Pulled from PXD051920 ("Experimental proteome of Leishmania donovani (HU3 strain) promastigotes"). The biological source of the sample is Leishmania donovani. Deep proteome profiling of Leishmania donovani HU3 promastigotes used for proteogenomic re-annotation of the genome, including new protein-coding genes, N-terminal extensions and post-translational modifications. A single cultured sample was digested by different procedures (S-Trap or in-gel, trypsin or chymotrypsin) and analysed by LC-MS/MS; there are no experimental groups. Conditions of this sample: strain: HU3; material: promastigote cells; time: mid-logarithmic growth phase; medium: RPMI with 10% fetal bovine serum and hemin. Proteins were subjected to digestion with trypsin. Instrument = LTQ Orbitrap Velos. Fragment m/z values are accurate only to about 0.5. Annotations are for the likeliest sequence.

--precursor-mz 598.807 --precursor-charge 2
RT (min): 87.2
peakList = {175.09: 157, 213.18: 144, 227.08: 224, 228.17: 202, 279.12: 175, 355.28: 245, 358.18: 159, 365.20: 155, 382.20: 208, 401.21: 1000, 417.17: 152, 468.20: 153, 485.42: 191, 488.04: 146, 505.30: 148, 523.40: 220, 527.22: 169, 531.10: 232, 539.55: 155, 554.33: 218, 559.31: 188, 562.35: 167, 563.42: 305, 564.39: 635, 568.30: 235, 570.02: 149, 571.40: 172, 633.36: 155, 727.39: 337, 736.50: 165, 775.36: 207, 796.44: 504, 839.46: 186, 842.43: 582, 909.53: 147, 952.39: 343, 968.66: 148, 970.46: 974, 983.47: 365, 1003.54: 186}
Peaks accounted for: y1 175.09 | y3 401.21 | y4 564.39 | y5 727.39 | y6 842.43 | y7 970.46 | b2 227.08 | b3 355.28 | b5 633.36 | b6 796.44
Hits:
- ILQDYYPER (confident, 99%)
Mods: none | Calculated monoisotopic mass: 1195.5873 Da | Cleavages seen: 6 of 8 | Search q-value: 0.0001 | Measured neutral mass: 1195.599 Da | Order not fixed by the main ion series: P7-E8